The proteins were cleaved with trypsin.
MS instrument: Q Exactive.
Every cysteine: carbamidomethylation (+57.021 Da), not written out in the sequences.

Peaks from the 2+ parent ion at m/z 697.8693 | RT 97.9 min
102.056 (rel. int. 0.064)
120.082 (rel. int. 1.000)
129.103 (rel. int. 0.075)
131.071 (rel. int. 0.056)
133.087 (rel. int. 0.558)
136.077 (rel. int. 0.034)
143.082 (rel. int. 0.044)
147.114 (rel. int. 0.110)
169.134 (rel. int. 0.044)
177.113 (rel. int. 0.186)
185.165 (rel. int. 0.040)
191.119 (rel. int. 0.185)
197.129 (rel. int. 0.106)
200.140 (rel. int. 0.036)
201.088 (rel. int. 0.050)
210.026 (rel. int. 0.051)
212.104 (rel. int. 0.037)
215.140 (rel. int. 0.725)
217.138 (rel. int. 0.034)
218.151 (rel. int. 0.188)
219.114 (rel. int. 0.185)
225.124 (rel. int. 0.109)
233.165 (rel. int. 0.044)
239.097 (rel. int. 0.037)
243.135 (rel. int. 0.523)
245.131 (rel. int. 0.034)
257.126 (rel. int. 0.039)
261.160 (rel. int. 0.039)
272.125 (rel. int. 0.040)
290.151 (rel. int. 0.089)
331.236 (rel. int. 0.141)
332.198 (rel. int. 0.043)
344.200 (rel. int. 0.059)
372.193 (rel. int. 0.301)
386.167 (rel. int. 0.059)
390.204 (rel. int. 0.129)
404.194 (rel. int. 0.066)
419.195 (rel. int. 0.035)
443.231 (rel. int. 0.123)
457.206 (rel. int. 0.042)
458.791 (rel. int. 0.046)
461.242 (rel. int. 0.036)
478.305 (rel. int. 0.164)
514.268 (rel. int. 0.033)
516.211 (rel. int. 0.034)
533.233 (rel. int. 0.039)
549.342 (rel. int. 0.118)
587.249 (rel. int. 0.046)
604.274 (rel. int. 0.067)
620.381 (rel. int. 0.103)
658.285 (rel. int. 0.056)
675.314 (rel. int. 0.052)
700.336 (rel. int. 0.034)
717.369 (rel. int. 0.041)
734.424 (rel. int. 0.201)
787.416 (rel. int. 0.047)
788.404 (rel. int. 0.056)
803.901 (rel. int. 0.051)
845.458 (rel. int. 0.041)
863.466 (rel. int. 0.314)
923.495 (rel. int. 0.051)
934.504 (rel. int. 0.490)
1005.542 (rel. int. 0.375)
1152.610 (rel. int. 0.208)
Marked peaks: imm. F at 120.082 | a2 at 215.140 | b2 at 243.135 | y9 at 934.504 | y10 at 1005.542 | y8 at 863.466 | b3-H2O at 372.193 | y11 at 1152.610 | y7 at 734.424 | y2 at 218.151 | internal FA at 219.114 | internal FA-CO at 191.119 | y4 at 478.305 | y3 at 331.236 | b3 at 390.204 | b4-H2O at 443.231 | y5 at 549.342 | y1 at 147.114 | b2-H2O at 225.124 | y6 at 620.381 | internal FAA at 290.151 | y1-H2O at 129.103 | internal NAAF at 404.194 | a1 at 102.056 | internal AAEN at 386.167 | internal AE at 201.088 | internal AA at 143.082 | internal LF-CO at 233.165 | internal LFA at 332.198 | y8-H2O at 845.458 | internal AAE at 272.125 | internal LF at 261.160 | internal NAA at 257.126 | b4 at 461.242 | y2-H2O at 200.140 | internal FAAE at 419.195 | b5-H2O at 514.268
Candidate: ELFAAENAAFIAK
ID confidence: confident, 99%
Elemental formula: C65H99N15O19 | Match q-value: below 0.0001 | Residues the ladder does not order: E1-L2